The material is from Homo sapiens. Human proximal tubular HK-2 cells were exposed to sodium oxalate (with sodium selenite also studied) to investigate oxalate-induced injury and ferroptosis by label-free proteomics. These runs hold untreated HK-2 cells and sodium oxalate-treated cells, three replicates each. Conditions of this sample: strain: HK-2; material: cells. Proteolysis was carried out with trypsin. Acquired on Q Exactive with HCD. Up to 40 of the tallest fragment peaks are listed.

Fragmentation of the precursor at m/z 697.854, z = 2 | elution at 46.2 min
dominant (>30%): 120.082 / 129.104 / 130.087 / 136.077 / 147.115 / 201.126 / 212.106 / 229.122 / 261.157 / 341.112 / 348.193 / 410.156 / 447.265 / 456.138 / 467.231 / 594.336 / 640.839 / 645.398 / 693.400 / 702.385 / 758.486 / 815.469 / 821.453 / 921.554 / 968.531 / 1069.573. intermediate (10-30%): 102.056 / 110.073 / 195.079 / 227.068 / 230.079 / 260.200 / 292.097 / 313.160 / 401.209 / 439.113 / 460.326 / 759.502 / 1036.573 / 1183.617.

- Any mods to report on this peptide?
  Nope.

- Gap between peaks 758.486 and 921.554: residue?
  Gap: 163.068 | Match: tyrosine (Y) | Residue mass: 163.063

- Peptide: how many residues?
  12 residues long.

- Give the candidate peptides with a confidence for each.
  EDNDYINASLIK
Reliability: firm, 99%
Next best: nothing close

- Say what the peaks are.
  147.115 -> y1, 260.200 -> y2, 645.398 -> y6, 758.486 -> y7, 921.554 -> y8, 1036.573 -> y9, 129.104 -> y1-H2O, 130.087 -> y1-NH3, 227.068 -> b2-H2O, 341.112 -> b3-H2O, 456.138 -> b4-H2O, 102.056 -> a1, 136.077 -> Imm-Y

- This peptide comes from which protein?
  Tyrosine-protein phosphatase non-receptor type 1 (PTPN1, P18031), residues 62 to 73.